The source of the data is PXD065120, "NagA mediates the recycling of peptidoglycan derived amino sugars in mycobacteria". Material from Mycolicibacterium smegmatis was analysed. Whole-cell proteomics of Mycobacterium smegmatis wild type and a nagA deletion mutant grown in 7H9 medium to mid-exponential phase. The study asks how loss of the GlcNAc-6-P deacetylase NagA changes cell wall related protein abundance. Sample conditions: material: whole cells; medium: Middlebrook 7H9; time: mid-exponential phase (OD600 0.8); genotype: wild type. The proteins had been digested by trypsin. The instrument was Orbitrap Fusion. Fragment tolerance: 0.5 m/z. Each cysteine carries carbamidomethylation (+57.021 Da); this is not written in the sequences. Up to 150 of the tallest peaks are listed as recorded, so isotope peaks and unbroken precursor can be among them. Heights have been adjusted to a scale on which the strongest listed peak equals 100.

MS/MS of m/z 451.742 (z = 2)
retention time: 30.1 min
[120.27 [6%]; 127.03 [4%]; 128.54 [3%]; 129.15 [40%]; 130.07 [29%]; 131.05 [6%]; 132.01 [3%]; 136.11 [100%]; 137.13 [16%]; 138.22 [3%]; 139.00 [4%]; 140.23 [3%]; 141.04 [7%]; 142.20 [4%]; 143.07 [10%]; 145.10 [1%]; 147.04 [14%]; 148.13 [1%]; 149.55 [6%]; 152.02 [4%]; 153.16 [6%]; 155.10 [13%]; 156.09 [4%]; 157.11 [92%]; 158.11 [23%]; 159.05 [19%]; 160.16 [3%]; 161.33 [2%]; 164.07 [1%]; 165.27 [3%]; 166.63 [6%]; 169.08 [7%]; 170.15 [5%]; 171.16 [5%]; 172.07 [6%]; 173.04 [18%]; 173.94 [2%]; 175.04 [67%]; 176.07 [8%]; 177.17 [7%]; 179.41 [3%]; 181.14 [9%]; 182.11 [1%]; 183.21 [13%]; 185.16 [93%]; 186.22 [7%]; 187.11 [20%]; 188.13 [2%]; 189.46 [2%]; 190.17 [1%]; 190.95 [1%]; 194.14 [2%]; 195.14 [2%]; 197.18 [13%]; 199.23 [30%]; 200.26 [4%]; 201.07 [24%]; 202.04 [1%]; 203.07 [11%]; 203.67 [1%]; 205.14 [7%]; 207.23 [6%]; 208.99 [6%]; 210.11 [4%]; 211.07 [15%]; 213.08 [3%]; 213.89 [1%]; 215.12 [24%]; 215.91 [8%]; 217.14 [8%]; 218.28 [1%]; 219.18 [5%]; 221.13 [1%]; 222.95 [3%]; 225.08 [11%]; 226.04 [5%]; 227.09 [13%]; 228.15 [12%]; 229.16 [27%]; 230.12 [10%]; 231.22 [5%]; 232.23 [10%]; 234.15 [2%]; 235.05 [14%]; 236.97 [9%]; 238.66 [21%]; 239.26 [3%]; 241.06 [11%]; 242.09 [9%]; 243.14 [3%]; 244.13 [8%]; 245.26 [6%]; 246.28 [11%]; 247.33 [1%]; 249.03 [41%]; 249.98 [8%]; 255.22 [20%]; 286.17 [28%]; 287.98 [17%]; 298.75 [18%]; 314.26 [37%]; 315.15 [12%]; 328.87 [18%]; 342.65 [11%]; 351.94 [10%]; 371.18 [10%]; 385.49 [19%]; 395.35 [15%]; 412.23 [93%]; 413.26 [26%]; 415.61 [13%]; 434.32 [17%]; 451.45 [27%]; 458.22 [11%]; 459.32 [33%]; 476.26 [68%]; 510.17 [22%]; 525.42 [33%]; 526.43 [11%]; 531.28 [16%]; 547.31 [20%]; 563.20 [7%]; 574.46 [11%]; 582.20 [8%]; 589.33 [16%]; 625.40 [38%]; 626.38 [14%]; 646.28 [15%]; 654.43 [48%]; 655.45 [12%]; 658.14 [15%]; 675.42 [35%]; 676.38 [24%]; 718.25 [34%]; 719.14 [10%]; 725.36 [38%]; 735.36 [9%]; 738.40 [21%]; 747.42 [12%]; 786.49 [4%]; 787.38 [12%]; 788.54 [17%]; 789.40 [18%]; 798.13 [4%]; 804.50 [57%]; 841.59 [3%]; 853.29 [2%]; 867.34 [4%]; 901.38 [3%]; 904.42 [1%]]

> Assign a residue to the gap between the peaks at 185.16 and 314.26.
Between the peaks lies a gap of 129.10, matching glutamate (E), for which the residue mass is 129.04.

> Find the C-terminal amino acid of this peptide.
Arginine [R].

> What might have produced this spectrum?
1. LAEIPM[+15.9949]GR (99%)

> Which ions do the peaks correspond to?
157.11 a2 or y1-H2O, 175.04 y1, 185.16 b2, 215.12 y2-NH3, 232.23 y2, 286.17 a3, 314.26 b3, 395.35 y7++, 476.26 y4, 589.33 y5, 718.25 y6, 719.14 y6 isotope, 789.40 y7

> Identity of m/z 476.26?
m/z: 476.26 | Ion: y4 | Description: the last 4 residues (PMGR), charge 1+